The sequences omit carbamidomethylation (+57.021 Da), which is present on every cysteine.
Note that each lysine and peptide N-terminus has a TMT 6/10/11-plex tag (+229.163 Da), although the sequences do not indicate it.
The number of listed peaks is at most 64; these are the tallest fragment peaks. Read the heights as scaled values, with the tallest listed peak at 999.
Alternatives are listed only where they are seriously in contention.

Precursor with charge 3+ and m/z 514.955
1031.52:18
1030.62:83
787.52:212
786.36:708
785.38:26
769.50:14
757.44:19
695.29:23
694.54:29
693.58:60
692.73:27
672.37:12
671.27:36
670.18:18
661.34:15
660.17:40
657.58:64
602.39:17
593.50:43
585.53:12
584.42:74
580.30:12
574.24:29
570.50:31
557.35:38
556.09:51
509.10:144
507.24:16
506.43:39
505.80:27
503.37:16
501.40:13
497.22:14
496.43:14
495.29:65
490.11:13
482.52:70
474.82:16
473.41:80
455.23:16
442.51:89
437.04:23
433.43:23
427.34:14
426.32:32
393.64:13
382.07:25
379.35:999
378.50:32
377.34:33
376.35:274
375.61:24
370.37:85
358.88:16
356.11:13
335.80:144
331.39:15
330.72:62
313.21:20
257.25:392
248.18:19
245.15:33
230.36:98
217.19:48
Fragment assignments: [(379.35, "y4^2"), (786.36, "b5"), (257.25, "y2^2"), (376.35, "y1"), (787.52, "b5 13C"), (509.10, "precursor-H2O^3"), (442.51, "b6^2"), (370.37, "y4-H2O^2"), (1030.62, "b7"), (584.42, "b8^2"), (495.29, "y2-H2O"), (330.72, "y3^2"), (557.35, "b3"), (671.27, "b4"), (377.34, "y1 13C"), (426.32, "b2"), (437.04, "y5^2"), (1031.52, "b7 13C"), (496.43, "y2-H2O 13C"), (672.37, "b4 13C")]
Best match: PVMNDPFHK
Match probability: 0.99
PTMs: only the fixed ones; Molecular formula: C65[13C]8H113N15[15N]2O17S; Monoisotopic mass: 1541.8430 Da; Share of listed intensity explained: 71%; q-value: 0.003; Source protein: Glutamate-rich protein 5 (ERICH5, Q6P6B1); Protein positions: 280-288; Residues whose order the peaks leave open: P1-V2

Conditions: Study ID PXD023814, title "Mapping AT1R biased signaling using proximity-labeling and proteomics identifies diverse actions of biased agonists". Organism(s): Homo sapiens. Peptides were produced with trypsin as the protease. Tandem mass spectra were obtained by CID. Fragments were measured at unit resolution, so match them within 0.5 m/z.